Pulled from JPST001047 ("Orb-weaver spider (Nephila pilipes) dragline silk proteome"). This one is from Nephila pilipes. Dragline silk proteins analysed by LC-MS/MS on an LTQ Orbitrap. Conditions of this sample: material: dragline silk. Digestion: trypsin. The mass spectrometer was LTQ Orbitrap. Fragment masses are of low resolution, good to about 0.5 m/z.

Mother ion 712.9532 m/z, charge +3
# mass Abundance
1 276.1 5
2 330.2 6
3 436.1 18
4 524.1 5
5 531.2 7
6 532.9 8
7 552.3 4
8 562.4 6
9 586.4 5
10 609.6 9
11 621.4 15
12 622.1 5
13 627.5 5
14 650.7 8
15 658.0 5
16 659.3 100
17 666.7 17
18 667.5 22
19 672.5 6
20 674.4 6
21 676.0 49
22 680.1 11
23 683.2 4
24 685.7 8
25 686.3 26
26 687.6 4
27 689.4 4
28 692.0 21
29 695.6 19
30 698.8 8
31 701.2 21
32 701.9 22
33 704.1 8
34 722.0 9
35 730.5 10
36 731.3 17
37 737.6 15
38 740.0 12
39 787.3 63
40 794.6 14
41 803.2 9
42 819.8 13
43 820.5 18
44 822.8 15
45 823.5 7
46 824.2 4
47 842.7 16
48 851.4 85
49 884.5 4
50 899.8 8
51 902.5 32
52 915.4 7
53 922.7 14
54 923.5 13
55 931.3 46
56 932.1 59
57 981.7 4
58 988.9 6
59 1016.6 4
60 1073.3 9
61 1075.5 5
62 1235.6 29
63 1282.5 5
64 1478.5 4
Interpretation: C(cam)DC(cam)GGNRPM(ox)GNN(deam)GAPC(cam)NIR [likely, 75%] or C(cam)DC(cam)GGNRP(ox)MGNN(deam)GAPC(cam)NIR [unlikely, 25%]
Localization is not certain.
From protein: Spider venom protein (NPIL_327901, A0A8X6UKS0) | Protein positions: 101-119
Identified fragments (top candidate): 562.4 [y4] | 659.3 [y5] | 330.2 [y5(2+)] | 730.5 [y6] | 787.3 [y7] | 902.5 [y8] | 1016.6 [y9] | 1073.3 [y10] | 737.6 [y13(2+)] | 794.6 [y14(2+)] | 822.8 [y15(2+)] | 851.4 [y16(2+)] | 931.3 [y17(2+)] | 621.4 [y17(3+)] | 988.9 [y18(2+)] | 276.1 [b2] | 436.1 [b3] | 820.5 [b7] | 532.9 [b9(2+)] | 1235.6 [b11] | 676.0 [b12(2+)] | 1478.5 [b14] | 740.0 [b14(2+)] | 884.5 [y8-18] | 803.2 [b7-17] | 552.3 [b10-18(2+)] | 666.7 [b12-18(2+)]